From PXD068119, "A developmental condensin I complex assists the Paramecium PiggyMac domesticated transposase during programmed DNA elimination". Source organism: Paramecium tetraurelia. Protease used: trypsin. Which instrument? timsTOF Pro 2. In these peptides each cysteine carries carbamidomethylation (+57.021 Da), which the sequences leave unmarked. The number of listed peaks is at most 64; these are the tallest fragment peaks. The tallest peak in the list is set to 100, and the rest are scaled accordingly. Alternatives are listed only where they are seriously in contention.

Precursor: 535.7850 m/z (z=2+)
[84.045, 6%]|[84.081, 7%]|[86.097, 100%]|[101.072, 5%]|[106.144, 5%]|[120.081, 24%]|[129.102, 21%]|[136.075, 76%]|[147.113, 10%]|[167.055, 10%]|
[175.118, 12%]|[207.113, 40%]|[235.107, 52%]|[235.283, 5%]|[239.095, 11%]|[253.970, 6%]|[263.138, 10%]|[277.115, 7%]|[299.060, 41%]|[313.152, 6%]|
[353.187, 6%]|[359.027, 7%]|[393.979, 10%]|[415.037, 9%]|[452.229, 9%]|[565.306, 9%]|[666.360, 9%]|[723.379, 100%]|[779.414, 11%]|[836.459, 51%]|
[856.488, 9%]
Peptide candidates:
1. YAIGTLNYR [99%]
PTMs: none
Monoisotopic mass: 1069.5556 Da
Precursor mass error: -0.2 ppm
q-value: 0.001
Residues whose order the peaks leave open: Y1-A2, N7-Y8
Peak assignments: y6 (723.379), L/I immonium (86.097), Y immonium (136.075), b2 (235.107), y7 (836.459), a2 (207.113), y1 (175.118), y5 (666.360), y4 (565.306), y3 (452.229), y6-H2O(2+) (353.187)